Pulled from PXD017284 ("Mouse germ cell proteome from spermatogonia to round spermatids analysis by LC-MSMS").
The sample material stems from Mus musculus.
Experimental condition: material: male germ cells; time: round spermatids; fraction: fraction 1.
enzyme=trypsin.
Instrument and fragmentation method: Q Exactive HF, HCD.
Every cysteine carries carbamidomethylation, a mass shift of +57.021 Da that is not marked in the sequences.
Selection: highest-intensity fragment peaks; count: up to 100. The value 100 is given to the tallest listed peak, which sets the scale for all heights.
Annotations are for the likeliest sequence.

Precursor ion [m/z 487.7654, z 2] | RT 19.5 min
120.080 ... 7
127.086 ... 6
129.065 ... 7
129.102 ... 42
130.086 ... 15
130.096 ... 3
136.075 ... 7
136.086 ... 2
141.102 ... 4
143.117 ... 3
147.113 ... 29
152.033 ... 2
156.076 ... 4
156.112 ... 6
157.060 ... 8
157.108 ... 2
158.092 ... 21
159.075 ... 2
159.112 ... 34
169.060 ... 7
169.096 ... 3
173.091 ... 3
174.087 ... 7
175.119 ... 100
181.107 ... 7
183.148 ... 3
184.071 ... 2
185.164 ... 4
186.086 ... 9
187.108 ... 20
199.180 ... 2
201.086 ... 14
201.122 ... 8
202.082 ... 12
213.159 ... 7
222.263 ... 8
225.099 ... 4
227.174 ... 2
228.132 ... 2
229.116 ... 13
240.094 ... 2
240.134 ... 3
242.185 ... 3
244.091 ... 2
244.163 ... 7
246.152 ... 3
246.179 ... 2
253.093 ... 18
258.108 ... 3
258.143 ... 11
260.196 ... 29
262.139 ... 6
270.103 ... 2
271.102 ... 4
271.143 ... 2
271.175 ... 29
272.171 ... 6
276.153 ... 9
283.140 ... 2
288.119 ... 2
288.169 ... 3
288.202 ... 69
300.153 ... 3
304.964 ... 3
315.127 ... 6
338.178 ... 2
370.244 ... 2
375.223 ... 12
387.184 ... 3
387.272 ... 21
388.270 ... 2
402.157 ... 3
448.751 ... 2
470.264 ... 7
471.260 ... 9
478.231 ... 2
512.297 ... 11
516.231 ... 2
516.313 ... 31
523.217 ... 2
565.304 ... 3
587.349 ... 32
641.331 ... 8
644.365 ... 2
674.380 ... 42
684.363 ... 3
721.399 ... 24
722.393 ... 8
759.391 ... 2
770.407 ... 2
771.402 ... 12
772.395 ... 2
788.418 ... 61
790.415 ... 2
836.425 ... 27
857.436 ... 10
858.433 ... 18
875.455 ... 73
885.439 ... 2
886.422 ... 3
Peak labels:
157.108  y1-H2O
158.092  y1-NH3
159.075  internal SA
159.112  a2
169.096  b2-H2O
173.091  internal AE-CO
174.087  internal SN-CO
175.119  y1
184.071  internal SN-H2O
185.164  internal VI-CO
187.108  b2
201.086  internal AE
201.122  internal EV-CO
202.082  internal SN
213.159  internal VI
229.116  internal EV
271.175  y2-NH3
283.140  b3-H2O
288.119  internal SAE
288.202  y2
300.153  internal AEV
370.244  y3-NH3
387.184  internal SAEV
387.272  y3
516.313  y4
587.349  y5
674.380  y6
770.407  y7-H2O
771.402  y7-NH3
788.418  y7
858.433  y8-NH3
875.455  y8
Suggested sequence: VSNSAEVIR
Confidence: 99%
Modifications: none
Elemental formula: C40H71N13O15
Precursor mass error: -3.1 ppm
Explained intensity: 58%
Bonds covered: 8 of 8
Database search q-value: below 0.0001
Protein: DNA repair protein XRCC4 (Xrcc4, Q924T3)
Location: 116-124
Protein's organism: Mus musculus
Neutral mass: 973.516 Da